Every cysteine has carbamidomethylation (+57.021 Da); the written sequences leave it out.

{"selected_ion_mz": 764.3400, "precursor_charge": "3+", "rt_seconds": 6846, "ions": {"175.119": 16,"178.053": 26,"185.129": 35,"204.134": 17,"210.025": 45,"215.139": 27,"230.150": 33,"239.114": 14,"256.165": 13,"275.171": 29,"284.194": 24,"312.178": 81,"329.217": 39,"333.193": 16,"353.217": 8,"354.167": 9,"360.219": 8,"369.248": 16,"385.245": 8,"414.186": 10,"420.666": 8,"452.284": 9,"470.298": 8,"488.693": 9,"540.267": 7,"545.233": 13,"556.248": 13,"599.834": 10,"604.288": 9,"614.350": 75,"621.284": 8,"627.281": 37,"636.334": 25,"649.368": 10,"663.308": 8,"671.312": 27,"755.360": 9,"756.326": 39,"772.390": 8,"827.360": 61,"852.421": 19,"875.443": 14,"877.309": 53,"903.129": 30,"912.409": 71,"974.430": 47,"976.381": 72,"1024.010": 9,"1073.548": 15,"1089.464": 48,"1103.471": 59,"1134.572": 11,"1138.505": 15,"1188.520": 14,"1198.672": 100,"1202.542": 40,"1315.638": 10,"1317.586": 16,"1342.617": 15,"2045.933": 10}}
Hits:
* THEGCYEVLVEFAEAEDHR	99%
Modified residues: only the fixed ones; Molecular formula: C98H143N27O35S; Calculated monoisotopic mass: 2289.9961 Da; Intensity explained: 43%; Bonds covered: 12 of 18; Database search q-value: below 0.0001; Protein: Phenylalanine-4-hydroxylase (pah-1, P90925); Species: Caenorhabditis elegans
Peaks accounted for:
175.119,y_1+
239.114,b_2+
312.178,y_2+
414.186,y_7++
488.693,b_8++
545.233,b_9++
556.248,y_4+
627.281,y_5+
756.326,y_6+
827.360,y_7+
877.309,b_7+
974.430,y_8+
976.381,b_8+
1089.464,b_9+
1103.471,y_9+
1188.520,b_10+
1202.542,y_10+
1315.638,y_11+
1317.586,b_11+

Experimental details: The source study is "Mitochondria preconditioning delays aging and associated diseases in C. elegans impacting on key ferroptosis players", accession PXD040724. The sample was sourced from Caenorhabditis elegans. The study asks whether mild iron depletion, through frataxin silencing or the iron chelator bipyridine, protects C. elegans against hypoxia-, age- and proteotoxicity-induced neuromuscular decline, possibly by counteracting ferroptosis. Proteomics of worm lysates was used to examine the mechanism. Digestion enzyme: trypsin. Data acquired on Q Exactive.